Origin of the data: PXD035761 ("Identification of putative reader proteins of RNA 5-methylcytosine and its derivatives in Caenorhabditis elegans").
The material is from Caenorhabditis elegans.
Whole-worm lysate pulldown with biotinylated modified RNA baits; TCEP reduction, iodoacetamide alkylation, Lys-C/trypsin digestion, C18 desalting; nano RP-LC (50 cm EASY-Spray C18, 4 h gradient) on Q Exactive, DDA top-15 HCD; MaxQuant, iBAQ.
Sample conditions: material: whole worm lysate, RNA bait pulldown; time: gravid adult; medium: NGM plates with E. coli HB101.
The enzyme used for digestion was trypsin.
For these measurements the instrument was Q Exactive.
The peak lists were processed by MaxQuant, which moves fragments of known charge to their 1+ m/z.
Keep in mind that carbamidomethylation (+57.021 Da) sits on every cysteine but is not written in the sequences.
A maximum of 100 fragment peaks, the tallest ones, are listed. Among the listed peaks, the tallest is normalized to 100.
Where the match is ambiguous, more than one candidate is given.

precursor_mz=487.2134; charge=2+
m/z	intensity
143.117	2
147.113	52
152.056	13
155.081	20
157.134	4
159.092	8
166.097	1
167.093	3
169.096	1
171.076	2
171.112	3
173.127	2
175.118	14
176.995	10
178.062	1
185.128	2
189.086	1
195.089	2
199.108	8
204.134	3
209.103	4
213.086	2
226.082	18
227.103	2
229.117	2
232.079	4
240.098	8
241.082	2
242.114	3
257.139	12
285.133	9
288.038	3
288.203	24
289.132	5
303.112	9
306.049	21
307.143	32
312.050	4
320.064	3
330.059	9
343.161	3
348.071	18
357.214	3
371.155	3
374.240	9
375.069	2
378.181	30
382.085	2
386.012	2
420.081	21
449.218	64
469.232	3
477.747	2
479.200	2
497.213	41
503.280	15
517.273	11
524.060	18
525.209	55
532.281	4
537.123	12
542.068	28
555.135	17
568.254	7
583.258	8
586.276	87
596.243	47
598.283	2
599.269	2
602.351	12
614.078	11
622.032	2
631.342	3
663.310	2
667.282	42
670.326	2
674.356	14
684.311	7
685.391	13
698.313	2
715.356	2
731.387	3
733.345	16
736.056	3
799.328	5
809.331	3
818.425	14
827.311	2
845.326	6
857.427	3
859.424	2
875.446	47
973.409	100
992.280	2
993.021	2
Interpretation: (pyro)-QEFHAACK
Est. probability: 99%
Other possibilities: none
PTMs: cyclisation to pyroglutamate on the N-terminus
Chemical formula: C42H60N12O13S
Calculated monoisotopic mass: 972.4124 Da
Explained intensity: 42%
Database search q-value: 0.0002
Source protein: Myosin-1 (myo-1, P02567)
Organism: Caenorhabditis elegans
Precursor neutral mass: 972.412 Da
Residues whose order the peaks leave open: Q1-E2
Peaks accounted for:
mz,ion
586.276,y5
449.218,y4
525.209,b4
147.113,y1
596.243,b5
667.282,b6
497.213,a4
307.143,y2
378.181,y3
733.345,y6
303.112,internal AAC
568.254,a5
289.132,y2-H2O
213.086,a2
241.082,b2
827.311,b7